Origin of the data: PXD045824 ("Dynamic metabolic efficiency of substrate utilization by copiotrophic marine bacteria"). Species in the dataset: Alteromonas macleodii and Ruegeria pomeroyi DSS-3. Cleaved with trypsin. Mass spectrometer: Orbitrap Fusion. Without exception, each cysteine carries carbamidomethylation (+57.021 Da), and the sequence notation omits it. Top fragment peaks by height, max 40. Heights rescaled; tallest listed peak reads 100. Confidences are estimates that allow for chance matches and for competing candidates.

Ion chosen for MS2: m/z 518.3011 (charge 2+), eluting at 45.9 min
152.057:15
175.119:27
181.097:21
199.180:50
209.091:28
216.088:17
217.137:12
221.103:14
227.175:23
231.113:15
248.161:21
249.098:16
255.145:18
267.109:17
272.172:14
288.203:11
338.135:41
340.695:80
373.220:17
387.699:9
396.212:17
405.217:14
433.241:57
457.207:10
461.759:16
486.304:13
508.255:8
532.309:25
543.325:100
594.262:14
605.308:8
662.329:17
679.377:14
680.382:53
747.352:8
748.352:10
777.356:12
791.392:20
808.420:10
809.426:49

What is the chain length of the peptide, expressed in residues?
9 residues in total.

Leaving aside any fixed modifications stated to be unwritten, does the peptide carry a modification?
Nope.

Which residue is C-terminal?
Arginine, symbol R.

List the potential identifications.
LLEHGITPR (very strong)

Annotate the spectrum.
543.325 (y(5)+), 340.695 (y(6)++), 680.382 (y(6)+), 199.180 (a(2)+), 809.426 (y(7)+), 175.119 (y(1)+), 227.175 (b(2)+), 255.145 (y(2)-NH3+), 267.109 (internal EH), 373.220 (y(3)+), 396.212 (y(7)-H2O++), 249.098 (internal EH-H2O), 461.759 (y(8)++), 405.217 (y(7)++), 272.172 (y(2)+), 486.304 (y(4)+)
Likely co-fragmented peptide: EPEFVGQTK [z=2] - 248.161 (y(2)+), 433.241 (y(4)+), 532.309 (y(5)+), 679.377 (y(6)+), 808.420 (y(7)+)